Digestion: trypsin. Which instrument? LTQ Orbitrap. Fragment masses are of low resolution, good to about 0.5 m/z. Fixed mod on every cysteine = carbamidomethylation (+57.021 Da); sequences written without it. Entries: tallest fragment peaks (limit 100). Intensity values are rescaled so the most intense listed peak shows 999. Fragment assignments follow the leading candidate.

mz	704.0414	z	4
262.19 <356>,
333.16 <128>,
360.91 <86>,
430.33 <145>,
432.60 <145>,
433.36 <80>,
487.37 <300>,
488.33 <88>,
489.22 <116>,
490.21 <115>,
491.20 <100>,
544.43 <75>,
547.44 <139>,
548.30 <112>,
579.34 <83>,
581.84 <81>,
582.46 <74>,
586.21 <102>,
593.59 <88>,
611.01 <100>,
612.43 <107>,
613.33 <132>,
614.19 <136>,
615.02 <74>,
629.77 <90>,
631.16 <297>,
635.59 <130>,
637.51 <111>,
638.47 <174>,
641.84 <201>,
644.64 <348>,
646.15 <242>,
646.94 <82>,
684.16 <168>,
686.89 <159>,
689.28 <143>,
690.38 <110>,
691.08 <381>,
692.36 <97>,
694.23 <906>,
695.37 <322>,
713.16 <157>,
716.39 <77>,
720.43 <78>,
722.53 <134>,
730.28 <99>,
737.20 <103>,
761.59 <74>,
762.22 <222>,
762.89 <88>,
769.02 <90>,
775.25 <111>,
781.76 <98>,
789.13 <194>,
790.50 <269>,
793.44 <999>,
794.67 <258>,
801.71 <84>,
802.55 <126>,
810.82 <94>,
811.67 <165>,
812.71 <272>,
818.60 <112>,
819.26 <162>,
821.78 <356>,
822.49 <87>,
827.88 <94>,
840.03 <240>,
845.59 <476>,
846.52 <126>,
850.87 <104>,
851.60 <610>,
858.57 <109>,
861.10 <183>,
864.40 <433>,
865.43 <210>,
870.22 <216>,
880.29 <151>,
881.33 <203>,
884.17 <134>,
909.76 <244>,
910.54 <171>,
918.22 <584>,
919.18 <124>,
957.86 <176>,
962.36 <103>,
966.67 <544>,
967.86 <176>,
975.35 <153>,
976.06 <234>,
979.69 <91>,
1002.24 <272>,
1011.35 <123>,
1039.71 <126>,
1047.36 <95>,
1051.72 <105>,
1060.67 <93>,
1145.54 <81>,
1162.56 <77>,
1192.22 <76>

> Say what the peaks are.
262.19 -> y2, 333.16 -> y3, 579.34 -> y5, 694.23 -> y6, 793.44 -> y7, 864.40 -> y8, 861.10 -> y15^2, 918.22 -> y16^2, 1047.36 -> y18^2, 720.43 -> b8, 880.29 -> b9, 790.50 -> b15^2, 975.35 -> b18^2, 1060.67 -> b20^2, 544.43 -> y10-H2O^2, 1162.56 -> b12-H3PO4, 1192.22 -> b23-H3PO4^2, 695.37 -> y6+i, 865.43 -> y8+i

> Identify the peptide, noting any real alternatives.
TASCAGTACVNS[+79.9663]FGDEQLAVDM[+15.9949]VADK
Confidence in the match: secure